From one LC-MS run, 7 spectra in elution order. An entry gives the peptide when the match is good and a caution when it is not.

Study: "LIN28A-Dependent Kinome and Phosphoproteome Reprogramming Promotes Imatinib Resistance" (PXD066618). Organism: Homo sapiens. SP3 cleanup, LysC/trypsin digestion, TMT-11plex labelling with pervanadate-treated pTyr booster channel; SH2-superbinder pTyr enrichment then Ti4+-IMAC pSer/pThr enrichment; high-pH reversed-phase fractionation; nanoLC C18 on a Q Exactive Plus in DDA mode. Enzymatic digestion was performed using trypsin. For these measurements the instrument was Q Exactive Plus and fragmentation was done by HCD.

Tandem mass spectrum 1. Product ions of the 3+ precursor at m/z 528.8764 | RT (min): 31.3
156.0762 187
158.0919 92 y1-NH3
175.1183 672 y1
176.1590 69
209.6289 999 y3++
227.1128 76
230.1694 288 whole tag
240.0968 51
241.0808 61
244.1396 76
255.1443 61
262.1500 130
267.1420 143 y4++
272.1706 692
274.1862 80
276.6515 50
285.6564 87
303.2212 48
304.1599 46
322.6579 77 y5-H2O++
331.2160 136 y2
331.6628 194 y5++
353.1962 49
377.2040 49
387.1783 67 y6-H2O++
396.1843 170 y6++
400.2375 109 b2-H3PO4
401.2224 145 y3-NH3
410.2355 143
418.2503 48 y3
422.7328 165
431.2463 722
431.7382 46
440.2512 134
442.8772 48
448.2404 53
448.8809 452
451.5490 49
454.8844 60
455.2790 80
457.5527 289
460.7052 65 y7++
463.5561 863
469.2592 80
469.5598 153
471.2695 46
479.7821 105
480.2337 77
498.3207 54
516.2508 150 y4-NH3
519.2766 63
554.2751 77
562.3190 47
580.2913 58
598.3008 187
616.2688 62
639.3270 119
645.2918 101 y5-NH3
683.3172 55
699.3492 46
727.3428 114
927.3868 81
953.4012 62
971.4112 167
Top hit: [+229.1629]-T[+79.9663]SS[+79.9663]EEEDSRR
Estimated confidence: more likely than not, 65%
Also possible: [+229.1629]-TS[+79.9663]S[+79.9663]EEEDSRR, less likely, 30%; [+229.1629]-T[+79.9663]S[+79.9663]SEEEDSRR, less likely, 5%
The site of the modification is ambiguous.

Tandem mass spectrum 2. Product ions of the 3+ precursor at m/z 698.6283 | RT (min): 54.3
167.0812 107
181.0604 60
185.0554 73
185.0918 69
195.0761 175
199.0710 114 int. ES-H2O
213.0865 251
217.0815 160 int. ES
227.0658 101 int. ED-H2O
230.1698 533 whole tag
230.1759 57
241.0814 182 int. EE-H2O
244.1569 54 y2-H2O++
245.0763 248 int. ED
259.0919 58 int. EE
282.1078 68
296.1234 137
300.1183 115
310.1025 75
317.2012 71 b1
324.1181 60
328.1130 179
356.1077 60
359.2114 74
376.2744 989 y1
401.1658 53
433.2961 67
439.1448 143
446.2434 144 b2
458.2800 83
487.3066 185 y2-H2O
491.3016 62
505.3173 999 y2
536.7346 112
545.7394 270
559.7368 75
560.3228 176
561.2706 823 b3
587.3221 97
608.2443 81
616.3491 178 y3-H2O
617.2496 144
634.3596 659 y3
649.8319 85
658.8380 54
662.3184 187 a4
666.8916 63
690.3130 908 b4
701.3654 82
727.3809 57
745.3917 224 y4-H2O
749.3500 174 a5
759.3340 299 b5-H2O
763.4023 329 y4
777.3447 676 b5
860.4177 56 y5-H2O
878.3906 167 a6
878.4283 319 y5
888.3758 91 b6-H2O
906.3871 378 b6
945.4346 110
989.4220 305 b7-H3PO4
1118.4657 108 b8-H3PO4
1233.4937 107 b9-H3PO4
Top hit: [+229.1629]-SEDESET[+79.9663]EDEEEK[+229.1629]
Estimated confidence: almost certain, 98%
Residues whose order the peaks leave open: T7-E8

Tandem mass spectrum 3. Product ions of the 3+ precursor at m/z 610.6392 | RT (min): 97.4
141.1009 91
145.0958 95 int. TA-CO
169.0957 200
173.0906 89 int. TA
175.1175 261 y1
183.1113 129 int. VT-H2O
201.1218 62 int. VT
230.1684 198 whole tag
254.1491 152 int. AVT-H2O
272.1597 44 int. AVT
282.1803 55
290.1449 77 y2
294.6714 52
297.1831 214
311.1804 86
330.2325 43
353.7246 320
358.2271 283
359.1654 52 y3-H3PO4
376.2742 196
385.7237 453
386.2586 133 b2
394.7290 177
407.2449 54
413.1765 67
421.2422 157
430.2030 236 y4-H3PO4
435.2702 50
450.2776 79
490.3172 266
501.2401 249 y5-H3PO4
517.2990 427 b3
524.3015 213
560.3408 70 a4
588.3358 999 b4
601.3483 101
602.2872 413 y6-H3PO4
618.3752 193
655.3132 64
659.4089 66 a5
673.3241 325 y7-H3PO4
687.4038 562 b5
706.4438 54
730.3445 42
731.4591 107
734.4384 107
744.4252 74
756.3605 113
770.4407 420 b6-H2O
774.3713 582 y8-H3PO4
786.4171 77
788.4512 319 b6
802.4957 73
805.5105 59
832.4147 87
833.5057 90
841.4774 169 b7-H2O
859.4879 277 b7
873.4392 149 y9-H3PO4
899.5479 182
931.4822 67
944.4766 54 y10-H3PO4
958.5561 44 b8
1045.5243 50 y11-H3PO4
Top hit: [+229.1629]-GVMAVTAVTATAAS[+79.9663]DR
Estimated confidence: almost certain, 99%
Residues whose order the peaks leave open: G1-V2, T9-S14

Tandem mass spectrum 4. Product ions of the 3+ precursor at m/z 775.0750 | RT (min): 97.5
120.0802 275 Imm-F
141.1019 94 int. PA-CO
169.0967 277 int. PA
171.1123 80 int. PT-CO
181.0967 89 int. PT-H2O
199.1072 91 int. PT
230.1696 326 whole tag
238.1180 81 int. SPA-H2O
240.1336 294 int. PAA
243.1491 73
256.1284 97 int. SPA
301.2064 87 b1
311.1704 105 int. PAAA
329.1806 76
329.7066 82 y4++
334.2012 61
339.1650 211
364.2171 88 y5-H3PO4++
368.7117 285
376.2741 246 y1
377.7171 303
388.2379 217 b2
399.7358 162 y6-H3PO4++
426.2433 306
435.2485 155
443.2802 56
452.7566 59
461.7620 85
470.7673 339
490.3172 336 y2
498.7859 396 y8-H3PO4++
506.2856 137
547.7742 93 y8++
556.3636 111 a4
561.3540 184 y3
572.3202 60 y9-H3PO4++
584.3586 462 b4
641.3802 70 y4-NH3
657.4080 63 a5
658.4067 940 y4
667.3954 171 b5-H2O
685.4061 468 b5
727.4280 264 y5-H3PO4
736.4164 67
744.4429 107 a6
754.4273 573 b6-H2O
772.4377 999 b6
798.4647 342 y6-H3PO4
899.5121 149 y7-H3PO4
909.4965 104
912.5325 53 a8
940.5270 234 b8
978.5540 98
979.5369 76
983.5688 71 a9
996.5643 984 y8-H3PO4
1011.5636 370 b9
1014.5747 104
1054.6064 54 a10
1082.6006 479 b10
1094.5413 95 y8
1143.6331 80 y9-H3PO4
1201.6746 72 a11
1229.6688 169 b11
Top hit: [+229.1629]-ASPVTSPAAAFPTAS[+79.9663]PANK[+229.1629]
Estimated confidence: almost certain, 99%
Residues whose order the peaks leave open: P3-V4, P7-A8, P12-S15

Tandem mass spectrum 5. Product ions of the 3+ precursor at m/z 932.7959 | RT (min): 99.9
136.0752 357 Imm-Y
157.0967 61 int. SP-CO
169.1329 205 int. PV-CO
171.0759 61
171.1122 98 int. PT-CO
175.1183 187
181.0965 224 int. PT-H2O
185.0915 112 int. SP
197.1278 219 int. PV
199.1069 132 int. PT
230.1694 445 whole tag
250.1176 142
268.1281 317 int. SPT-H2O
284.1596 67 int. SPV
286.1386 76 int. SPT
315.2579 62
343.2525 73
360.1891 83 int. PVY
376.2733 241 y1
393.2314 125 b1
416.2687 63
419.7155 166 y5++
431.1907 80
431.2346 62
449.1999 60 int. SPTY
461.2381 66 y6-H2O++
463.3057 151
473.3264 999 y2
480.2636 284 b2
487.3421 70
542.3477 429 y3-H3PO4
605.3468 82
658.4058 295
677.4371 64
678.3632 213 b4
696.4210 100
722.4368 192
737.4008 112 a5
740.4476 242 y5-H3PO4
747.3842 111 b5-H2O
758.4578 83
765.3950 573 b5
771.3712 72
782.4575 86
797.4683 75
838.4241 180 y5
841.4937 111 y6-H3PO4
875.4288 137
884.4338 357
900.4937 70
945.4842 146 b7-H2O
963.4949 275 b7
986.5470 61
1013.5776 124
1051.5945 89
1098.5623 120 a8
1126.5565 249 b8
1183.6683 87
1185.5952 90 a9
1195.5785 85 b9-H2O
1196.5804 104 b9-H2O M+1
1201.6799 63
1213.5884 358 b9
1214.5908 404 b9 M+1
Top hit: [+229.1629]-YSPTSPTYSPTSPVYTPTS[+79.9663]PK[+229.1629]
Estimated confidence: almost certain, 98%
Residues whose order the peaks leave open: P3-T4, P6-T7, P10-T16, P17-S19

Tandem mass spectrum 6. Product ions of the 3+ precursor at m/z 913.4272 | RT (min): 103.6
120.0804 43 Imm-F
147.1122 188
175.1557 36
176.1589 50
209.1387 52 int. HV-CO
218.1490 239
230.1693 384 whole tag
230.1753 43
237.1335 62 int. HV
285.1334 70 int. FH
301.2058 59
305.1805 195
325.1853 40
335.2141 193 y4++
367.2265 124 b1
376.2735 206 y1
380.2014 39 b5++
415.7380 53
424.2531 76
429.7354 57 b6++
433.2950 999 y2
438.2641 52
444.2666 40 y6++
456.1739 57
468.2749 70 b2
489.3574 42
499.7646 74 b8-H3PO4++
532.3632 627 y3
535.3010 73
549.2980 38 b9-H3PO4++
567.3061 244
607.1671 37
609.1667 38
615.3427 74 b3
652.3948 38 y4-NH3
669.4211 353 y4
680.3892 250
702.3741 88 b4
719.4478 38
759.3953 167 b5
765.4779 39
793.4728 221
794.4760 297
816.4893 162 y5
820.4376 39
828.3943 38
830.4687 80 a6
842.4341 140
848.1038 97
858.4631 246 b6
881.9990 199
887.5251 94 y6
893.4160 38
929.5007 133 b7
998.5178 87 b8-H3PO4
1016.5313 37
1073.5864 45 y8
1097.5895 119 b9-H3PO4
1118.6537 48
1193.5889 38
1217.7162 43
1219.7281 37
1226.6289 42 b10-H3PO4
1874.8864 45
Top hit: [+229.1629]-HTFSGVAS[+79.9663]VESSS[+79.9663]GEAFHVGK[+229.1629]
Estimated confidence: less likely, 35%
Also possible: [+229.1629]-HTFSGVAS[+79.9663]VES[+79.9663]SSGEAFHVGK[+229.1629], less likely, 35%; [+229.1629]-HTFSGVAS[+79.9663]VESS[+79.9663]SGEAFHVGK[+229.1629], less likely, 25%
The site of the modification is ambiguous.

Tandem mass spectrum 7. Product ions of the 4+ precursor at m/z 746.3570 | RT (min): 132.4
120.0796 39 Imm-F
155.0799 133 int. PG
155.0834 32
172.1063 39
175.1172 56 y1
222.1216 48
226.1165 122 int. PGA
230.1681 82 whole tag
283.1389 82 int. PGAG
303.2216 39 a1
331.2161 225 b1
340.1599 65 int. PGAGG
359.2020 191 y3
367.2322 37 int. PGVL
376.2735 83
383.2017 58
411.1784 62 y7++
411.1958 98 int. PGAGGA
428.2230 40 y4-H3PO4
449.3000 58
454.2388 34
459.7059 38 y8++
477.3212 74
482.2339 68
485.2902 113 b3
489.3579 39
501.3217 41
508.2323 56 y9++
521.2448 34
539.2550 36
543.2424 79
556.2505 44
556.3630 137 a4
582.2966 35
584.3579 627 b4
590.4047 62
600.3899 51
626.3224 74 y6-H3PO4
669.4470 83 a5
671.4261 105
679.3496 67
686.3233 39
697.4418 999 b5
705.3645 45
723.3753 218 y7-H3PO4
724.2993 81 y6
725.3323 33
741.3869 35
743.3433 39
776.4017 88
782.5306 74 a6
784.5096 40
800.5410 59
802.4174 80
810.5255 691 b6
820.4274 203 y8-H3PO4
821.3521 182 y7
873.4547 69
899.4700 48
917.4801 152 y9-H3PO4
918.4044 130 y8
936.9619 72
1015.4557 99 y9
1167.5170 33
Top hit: [+229.1629]-TPGVLLPGAGGAAGFGM[+15.9949]TS[+79.9663]PPPPTS[+79.9663]PSR
Estimated confidence: more likely than not, 75%
Also possible: [+229.1629]-TPGVLLPGAGGAAGFGM[+15.9949]T[+79.9663]SPPPPTS[+79.9663]PSR, less likely, 10%
The site of the modification is ambiguous.